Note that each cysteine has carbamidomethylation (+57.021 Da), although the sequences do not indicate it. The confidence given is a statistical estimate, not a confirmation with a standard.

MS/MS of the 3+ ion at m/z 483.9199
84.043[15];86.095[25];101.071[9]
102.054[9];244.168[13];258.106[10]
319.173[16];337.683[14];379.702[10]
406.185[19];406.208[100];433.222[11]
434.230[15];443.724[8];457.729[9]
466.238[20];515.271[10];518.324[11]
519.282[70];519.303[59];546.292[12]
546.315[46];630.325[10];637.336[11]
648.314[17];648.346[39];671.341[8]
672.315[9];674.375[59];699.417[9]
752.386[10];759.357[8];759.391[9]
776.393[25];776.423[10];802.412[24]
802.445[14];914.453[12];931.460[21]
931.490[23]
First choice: FREIQQELSSGR
Estimated probability: 99%
Elemental formula: C61H100N20O21; Precursor error: +0.5 ppm; Bonds covered: 6 of 11; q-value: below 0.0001; Order not fixed by the main ion series: F1-E3, I4-Q5, S10-R12
Fragment ions:
86.095,imm L/I
101.071,imm Q
102.054,imm E
319.173,y3
337.683,b5²⁺
406.208,y4
433.222,b3
443.724,y8-H2O²⁺
457.729,b7-NH3²⁺
466.238,b7²⁺
519.282,y5
630.325,y6-H2O
674.375,b5
759.357,y7-NH3
776.393,y7
802.412,b6
914.453,b7-NH3
931.460,b7

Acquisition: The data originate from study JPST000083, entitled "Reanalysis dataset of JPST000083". The sample is from Homo sapiens. iPSC protein digest analysed without prefractionation on a two-meter monolithic silica C18 capillary column coupled to a TripleTOF 5600; data searched with ProteinPilot, X!Tandem and Comet against UniProt/Swiss-Prot human. The sample: strain: 414C2 induced pluripotent stem cell line; material: cells. The proteins underwent trypsin digestion. Instrument for these spectra: TripleTOF 5600.